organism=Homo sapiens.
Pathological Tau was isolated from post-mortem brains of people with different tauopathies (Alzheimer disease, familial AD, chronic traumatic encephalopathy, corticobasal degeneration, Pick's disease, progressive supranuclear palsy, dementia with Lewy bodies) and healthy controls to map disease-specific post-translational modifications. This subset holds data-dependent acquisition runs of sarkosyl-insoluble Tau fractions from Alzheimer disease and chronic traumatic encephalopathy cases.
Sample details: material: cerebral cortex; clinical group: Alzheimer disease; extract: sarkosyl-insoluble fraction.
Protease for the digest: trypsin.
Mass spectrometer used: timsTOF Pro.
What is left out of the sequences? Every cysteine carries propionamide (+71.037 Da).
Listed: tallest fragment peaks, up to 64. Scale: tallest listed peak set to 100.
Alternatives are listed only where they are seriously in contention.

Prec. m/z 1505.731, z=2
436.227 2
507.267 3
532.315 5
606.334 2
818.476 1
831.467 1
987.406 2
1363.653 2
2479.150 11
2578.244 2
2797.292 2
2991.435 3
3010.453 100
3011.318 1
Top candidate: ITAFVPNDGCLNFIEENDEVLVAGFGR (60%) or anything else (40%)
Ions assigned: precursor (3010.453), y22 (2479.150), b5 (532.315), y5 (507.267), y23 (2578.244), y6 (606.334), y4 (436.227), y8 (818.476)